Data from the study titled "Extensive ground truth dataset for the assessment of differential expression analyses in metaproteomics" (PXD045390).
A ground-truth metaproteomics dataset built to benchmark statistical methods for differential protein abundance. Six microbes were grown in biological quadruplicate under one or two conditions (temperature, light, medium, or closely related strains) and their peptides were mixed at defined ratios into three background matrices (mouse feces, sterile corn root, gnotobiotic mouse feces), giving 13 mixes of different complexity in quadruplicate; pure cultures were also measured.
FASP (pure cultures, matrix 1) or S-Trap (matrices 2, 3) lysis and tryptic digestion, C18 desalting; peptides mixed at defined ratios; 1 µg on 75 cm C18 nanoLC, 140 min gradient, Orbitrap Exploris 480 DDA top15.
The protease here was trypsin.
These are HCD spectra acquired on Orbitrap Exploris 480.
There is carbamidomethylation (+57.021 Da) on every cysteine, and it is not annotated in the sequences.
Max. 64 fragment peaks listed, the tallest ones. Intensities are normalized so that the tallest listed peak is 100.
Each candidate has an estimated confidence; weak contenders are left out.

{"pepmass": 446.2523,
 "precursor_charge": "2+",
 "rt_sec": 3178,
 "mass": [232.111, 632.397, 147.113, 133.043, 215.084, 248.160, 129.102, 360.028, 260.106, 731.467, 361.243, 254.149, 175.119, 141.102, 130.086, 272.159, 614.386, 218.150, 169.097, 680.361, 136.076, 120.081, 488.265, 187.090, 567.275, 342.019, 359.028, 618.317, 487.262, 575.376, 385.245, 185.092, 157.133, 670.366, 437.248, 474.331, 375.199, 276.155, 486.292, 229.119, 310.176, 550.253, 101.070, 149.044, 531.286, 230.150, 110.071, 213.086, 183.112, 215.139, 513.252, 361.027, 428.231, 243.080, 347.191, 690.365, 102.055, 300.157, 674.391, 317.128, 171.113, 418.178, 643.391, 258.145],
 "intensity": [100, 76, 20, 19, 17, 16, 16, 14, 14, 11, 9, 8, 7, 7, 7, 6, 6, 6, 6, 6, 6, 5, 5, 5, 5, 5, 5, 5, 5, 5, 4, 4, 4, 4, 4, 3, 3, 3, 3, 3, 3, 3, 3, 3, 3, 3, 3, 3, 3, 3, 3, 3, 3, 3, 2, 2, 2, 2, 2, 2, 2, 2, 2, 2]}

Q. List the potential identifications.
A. CVGTILTK (almost certain)

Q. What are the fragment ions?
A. [(129.102, "y1-H2O"), (130.086, "y1-NH3"), (133.043, "a1"), (147.113, "y1"), (215.139, "TI internal"), (230.150, "y2-H2O"), (232.111, "a2"), (248.160, "y2"), (254.149, "GTI-H2O internal"), (258.145, "VGT internal"), (260.106, "b2"), (272.159, "GTI internal"), (317.128, "b3"), (361.243, "y3"), (385.245, "GTIL internal"), (418.178, "b4"), (437.248, "parent-H2O++"), (474.331, "y4"), (513.252, "b5-H2O"), (575.376, "y5"), (614.386, "y6-H2O"), (632.397, "y6"), (731.467, "y7")]

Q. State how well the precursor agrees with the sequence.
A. The error is +0.6 ppm, given a calculated m/z of 446.2520.